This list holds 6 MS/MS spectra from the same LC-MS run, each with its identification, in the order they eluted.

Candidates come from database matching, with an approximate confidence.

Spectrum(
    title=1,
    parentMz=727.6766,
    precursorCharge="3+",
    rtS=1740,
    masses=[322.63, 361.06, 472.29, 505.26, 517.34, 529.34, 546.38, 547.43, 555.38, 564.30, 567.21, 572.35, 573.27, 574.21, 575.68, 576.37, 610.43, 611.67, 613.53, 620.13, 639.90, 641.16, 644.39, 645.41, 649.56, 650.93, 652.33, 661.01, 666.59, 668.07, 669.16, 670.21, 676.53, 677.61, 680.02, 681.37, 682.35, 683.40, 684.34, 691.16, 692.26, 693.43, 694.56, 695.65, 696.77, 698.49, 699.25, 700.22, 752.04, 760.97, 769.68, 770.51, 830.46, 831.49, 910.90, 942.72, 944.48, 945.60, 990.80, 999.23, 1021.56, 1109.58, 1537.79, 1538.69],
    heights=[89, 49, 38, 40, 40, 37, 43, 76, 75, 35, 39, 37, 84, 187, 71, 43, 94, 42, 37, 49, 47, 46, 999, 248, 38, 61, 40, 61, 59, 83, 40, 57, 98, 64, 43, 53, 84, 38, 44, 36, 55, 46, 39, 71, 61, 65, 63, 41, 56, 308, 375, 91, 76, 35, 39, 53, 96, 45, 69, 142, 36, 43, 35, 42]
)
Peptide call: IALENAHSANSENGEPGESVR
Posterior probability: 90%
Mass error: -0.7 ppm
Share of listed intensity explained: 48%
Cleavages seen: 8 of 20
Organism: Trypanosoma cruzi
Measured neutral mass: 2180.008 Da
Assignments: y5 547.43 | y6 644.39 | y6(2+) 322.63 | y8 830.46 | y9 944.48 | y18(2+) 942.72 | y19(2+) 999.23 | b10 1021.56 | b13(2+) 676.53 | b15 1537.79 | b15(2+) 769.68 | b18(2+) 910.90 | y4-H2O 472.29 | y5-H2O 529.34 | b12-H2O(2+) 610.43 | y6 M+1 645.41 | y8 M+1 831.49 | y9 M+1 945.60

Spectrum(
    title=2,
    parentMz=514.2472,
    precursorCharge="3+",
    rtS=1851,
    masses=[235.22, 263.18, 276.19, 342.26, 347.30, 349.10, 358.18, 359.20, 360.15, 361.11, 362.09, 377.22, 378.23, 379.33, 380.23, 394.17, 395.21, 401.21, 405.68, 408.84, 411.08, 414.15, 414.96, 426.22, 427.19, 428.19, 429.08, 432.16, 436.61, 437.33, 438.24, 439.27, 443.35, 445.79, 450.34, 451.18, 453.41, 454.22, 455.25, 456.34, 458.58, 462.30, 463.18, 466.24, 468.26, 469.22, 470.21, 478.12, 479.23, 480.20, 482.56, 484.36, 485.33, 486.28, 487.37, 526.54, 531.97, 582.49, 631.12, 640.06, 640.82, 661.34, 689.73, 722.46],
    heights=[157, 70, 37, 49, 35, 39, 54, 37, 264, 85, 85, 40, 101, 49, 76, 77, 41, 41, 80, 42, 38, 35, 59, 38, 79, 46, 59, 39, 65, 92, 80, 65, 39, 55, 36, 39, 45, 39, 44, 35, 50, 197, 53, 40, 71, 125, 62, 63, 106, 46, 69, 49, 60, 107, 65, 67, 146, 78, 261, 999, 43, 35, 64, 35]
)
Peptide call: YVDTPKDPYDATR
Posterior probability: 99%
Mass error: -0.5 ppm
Share of listed intensity explained: 43%
Cleavages seen: 7 of 12
Organism: Trypanosoma cruzi
Measured neutral mass: 1539.720 Da
Assignments: y2 276.19 | y3 347.30 | y4 462.30 | y6 722.46 | y9(2+) 531.97 | y11(2+) 640.06 | b2 263.18 | b3 378.23 | b4 479.23 | b3-H2O 360.15 | a2 235.22 | b3-H2O M+1 361.11 | y4 M+1 463.18 | b4 M+1 480.20

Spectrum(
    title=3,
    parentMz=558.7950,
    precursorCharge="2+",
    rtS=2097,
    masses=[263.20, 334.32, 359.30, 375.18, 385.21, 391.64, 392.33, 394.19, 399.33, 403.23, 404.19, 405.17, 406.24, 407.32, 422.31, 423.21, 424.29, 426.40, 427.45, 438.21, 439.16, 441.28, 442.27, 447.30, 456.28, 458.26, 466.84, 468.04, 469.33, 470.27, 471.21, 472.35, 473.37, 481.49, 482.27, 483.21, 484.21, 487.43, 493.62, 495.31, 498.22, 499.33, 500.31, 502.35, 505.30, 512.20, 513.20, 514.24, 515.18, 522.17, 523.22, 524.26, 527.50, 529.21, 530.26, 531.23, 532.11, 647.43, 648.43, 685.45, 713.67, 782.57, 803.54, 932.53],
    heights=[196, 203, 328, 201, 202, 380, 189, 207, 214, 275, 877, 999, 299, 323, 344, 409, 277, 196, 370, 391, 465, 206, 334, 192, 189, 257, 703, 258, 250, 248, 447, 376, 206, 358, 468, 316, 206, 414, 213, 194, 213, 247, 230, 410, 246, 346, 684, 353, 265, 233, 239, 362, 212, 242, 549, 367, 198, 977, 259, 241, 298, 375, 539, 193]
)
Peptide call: LAEGVC[Carbamidomethyl]QALR
Posterior probability: 99%
Mass error: -0.3 ppm
Share of listed intensity explained: 19%
Cleavages seen: 6 of 9
Organism: Trypanosoma cruzi
Measured neutral mass: 1115.575 Da
Assignments: y3 359.30 | y4 487.43 | y5 647.43 | y7 803.54 | y8 932.53 | y8(2+) 466.84 | y9(2+) 502.35 | y4-H2O 469.33 | y5 M+1 648.43

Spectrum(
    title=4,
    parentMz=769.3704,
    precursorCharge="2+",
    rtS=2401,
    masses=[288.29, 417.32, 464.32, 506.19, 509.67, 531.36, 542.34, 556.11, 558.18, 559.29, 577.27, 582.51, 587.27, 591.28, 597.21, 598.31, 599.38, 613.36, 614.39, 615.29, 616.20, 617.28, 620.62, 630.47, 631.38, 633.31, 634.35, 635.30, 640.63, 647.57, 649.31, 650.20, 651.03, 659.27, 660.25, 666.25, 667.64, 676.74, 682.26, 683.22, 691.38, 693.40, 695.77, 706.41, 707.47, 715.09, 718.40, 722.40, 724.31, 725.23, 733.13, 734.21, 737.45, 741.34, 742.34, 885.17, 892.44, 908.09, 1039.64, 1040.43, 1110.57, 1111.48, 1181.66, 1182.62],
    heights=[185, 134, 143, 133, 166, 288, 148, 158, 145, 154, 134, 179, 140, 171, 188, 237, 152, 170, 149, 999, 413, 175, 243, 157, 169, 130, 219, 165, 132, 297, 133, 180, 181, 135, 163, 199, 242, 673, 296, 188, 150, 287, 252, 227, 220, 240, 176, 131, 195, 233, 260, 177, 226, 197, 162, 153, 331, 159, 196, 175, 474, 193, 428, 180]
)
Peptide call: SVGLAAM[Oxidation]DM[Oxidation]VNEIR
Posterior probability: 99%
Mass error: -0.9 ppm
Share of listed intensity explained: 25%
Cleavages seen: 9 of 13
Organism: Trypanosoma cruzi
Measured neutral mass: 1536.726 Da
Assignments: y2 288.29 | y3 417.32 | y4 531.36 | y5 630.47 | y7 892.44 | y8 1039.64 | y9 1110.57 | y10 1181.66 | y10(2+) 591.28 | y12(2+) 676.74 | y5-NH3 613.36 | y9 M+1 1111.48 | y10 M+1 1182.62

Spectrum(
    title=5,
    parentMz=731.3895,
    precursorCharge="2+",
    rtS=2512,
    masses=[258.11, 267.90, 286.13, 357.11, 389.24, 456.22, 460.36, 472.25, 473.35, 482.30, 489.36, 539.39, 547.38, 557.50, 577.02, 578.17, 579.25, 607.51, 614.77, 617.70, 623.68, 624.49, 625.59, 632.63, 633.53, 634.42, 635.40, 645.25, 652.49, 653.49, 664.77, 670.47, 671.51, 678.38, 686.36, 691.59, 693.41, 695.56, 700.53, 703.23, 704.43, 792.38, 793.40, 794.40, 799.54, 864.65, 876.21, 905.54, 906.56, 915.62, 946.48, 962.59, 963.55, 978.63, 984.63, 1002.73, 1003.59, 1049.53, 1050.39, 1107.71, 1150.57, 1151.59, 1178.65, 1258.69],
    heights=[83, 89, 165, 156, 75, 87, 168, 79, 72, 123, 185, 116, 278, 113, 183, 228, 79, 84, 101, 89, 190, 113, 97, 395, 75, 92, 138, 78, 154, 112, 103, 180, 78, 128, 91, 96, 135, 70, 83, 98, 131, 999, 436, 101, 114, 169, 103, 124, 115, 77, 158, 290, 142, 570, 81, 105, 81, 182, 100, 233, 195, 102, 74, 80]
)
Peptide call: VVLTSGLGGMSGAQGK
Posterior probability: 99%
Mass error: -0.9 ppm
Share of listed intensity explained: 49%
Cleavages seen: 10 of 15
Measured neutral mass: 1460.764 Da
Assignments: y5 460.36 | y6 547.38 | y7 678.38 | y9 792.38 | y10 905.54 | y11 962.59 | y12 1049.53 | y13 1150.57 | y14(2+) 632.63 | b6 557.50 | b7 670.47 | b10 915.62 | b11 1002.73 | b14 1258.69 | b5-H2O 482.30 | b6-H2O 539.39 | b7-H2O 652.49 | b11-H2O 984.63 | a5 472.25 | b7 M+1 671.51 | y9 M+1 793.40 | y11 M+1 963.55 | b11 M+1 1003.59 | y12 M+1 1050.39 | y13 M+1 1151.59

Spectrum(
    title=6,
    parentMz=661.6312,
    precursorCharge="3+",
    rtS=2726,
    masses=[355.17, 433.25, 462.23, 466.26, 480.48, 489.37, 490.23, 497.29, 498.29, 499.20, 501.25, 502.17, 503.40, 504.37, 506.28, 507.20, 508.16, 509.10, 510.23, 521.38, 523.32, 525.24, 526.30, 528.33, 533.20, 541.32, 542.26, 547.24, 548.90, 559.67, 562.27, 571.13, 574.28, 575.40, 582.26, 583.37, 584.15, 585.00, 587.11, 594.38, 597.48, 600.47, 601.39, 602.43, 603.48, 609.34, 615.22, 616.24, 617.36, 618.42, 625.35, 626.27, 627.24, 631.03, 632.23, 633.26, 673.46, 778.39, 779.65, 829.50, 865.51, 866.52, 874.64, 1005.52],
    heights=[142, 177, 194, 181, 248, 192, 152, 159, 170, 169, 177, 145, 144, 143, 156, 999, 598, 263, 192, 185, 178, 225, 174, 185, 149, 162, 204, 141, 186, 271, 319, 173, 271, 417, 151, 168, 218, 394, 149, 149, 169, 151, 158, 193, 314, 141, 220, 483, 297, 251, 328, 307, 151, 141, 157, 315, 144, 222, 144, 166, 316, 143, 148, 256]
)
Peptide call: AFAGNAC[Carbamidomethyl]EIALSSEEEER
Posterior probability: 90%
Mass error: +1.5 ppm
Share of listed intensity explained: 14%
Cleavages seen: 6 of 17
Organism: Trypanosoma cruzi
Measured neutral mass: 1981.872 Da
Assignments: y3 433.25 | y4 562.27 | y6 778.39 | y7 865.51 | y9(2+) 525.24 | b10 1005.52 | b12(2+) 603.48 | y7 M+1 866.52

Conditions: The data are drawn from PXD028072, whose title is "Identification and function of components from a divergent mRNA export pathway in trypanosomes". The sample is from Trypanosoma cruzi Dm28c. The study looks for protein interactors of the mRNA export factors TcSub2 and TceIF4AIII in Trypanosoma cruzi, to find new parts of the trypanosome mRNA maturation and export machinery. Each bait purification is paired with a wild-type control purification. Sample details: strain: Dm28c; genotype: wild type. Proteins were cut into peptides with trypsin. Mass spectrometer used: LTQ Orbitrap XL ETD. Fragments were measured at unit resolution, so match them within 0.5 m/z.